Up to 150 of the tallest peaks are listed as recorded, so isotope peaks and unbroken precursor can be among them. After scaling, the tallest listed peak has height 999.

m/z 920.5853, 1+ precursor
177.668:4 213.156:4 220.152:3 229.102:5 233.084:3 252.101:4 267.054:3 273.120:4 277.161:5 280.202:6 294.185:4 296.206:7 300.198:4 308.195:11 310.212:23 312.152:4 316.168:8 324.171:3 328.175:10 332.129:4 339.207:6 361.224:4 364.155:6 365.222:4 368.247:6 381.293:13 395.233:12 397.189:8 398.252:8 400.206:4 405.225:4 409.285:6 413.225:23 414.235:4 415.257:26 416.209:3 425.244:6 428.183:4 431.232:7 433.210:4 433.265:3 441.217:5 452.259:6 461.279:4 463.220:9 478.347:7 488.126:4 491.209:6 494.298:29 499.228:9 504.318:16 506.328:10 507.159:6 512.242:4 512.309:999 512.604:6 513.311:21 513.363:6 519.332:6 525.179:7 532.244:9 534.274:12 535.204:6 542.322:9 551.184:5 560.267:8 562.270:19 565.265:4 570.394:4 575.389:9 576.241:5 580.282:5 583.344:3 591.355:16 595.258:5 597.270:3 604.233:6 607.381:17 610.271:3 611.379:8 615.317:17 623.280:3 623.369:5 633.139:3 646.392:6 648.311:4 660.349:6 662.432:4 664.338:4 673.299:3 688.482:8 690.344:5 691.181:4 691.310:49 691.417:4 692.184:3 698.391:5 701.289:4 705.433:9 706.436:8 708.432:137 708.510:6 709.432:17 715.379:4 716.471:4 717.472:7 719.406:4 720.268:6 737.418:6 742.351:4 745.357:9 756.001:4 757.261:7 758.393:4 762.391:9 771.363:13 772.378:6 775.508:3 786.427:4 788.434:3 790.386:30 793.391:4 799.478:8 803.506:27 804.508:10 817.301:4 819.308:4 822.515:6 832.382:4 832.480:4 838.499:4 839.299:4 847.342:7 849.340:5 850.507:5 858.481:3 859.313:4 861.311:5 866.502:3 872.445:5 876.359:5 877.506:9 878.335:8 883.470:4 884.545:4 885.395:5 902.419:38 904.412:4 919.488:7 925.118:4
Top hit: VLPVPPLSV
Estimated confidence: 99%
Not ruled out: nothing close
Modified residues: none
Chemical formula: C45H77N9O11
Calculated mass: 919.5743 Da
Precursor mass error: +4.1 ppm
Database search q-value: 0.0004
Measured neutral mass: 919.578 Da
Assigned peaks: internal-PVP 294.185, y3-H2O 300.198, internal-PPL 308.195, b3 310.212, a4 381.293, internal-PPLS 395.233, b4 409.285, y4 415.257, y5-H2O 494.298, internal-PVPPL 504.318, y5 512.309, y5 isotope 513.311, internal-PVPPLS 591.355, y6 611.379, a7 688.482, y7 708.432, y7 isotope 709.432, b7 716.471, a8 775.508, b8 803.506, b8 isotope 804.508

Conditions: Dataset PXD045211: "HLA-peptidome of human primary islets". Derived from Homo sapiens. Islets lysed by bead beating in IGEPAL buffer; HLA-I complexes immunoprecipitated with W6/32 beads, peptides acid-eluted, 5 kDa filtered, C18 cleaned; nanoElute Aurora C18 60 min gradient on timsTOF SCP, DDA-PASEF. Experimental condition: material: pancreatic islets; clinical group: non-diabetic donor; treatment: none (untreated); extract: HLA class I-bound peptides (W6/32 immunoprecipitation). The experiment did not involve protease digestion of the sample. The mass spectrometer used for acquisition was timsTOF SCP.